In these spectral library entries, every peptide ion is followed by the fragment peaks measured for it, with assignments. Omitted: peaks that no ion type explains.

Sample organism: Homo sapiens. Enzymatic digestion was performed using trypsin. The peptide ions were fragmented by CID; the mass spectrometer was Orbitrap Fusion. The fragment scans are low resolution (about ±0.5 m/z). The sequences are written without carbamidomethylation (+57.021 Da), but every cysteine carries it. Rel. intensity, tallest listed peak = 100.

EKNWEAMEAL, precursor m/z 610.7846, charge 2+
132.1 58 y1
203.2 93 y2
240.2 24 b2-18
332.1 70 y3
355.1 96 b3-17
463.2 37 y4
558.3 23 b4
669.3 30 b5-18
670.3 32 b5-17
687.3 47 b5
740.4 57 b6-18
758.4 41 b6
871.4 56 b7-18
889.4 88 b7
1000.5 45 b8-18
1001.4 98 b8-17
1002.5 37 b8-17 isotope
1018.5 100 b8
1071.5 27 b9-18
1072.4 38 b9-17
1089.5 72 b9
1091.5 46 y9
Certainty: confident, 99%

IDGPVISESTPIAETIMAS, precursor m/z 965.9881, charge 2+
177.1 13 y2
290.1 12 y3-18
308.1 25 y3
464.2 10 b5-18
482.3 39 b5
483.2 17 b5 isotope
567.5 20 a6
595.4 100 b6
596.4 49 b6 isotope
682.5 31 b7
683.3 11 b7 isotope
783.6 11 a8
793.4 13 b8-18
811.4 37 b8
880.5 15 b9-18
881.5 11 b9-18 isotope
898.5 39 b9
899.4 28 b9 isotope
914.5 10 y9-18
932.4 23 y9
933.5 17 y9 isotope
999.6 60 b10
1000.5 30 b10 isotope
1209.7 42 b12
1262.7 11 b13-18
1280.8 33 b13
1281.7 17 b13 isotope
1336.7 15 y13
1492.8 24 b15-18
1493.8 23 b15-18 isotope
Certainty: confident, 99%

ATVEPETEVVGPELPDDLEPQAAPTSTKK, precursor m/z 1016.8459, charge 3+
254.1 18 b3-18
272.1 5 b3
401.2 23 b4
627.2 6 b6
661.4 12 y6
662.4 5 y6 isotope
732.4 8 y7
799.9 11 y15^2+
839.2 8 b8-18
856.2 12 y16^2+
883.5 46 y25^3+
969.3 26 y18^2+
997.7 64 y19^2+
1028.6 19 y10
1047.3 49 y20^2+
1096.8 18 y21^2+
1112.5 5 b11
1161.6 18 y22^2+
1211.6 16 y23^2+
1324.9 100 y25^2+
1389.2 8 y26^2+
Certainty: confident, 99%

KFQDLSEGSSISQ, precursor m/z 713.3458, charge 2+
147.0 26 y1
216.2 6 y2-18
217.1 15 y2-17
234.1 100 y2
276.2 3 b2
347.3 7 y3
404.3 7 b3
434.2 5 y4
501.4 3 b4-18
504.4 3 y5-17
519.3 7 b4
521.3 3 y5
561.3 4 y6-17
578.3 7 y6
614.4 4 b5-18
632.4 23 b5
633.4 11 b5 isotope
701.3 3 b6-18
702.4 4 b6-17
704.7 15 precursor-18^2+
707.4 5 y7
708.4 3 y7 isotope
719.4 13 b6
720.4 8 b6 isotope
794.4 14 y8
795.5 7 y8 isotope
830.5 4 b7-18
848.5 19 b7
849.5 12 b7 isotope
905.4 7 b8
974.5 6 b9-18
975.5 8 b9-17
976.6 3 b9-17 isotope
992.6 18 b9
1061.6 38 b10-18
1079.5 43 b10
1164.6 8 a11
1174.7 37 b11-18
1175.6 50 b11-17
1176.6 15 b11-17 isotope
1192.6 83 b11
1251.6 3 a12
1261.7 11 b12-18
1262.7 13 b12-17
1263.7 5 b12-17 isotope
1279.7 33 b12
Certainty: confident, 99%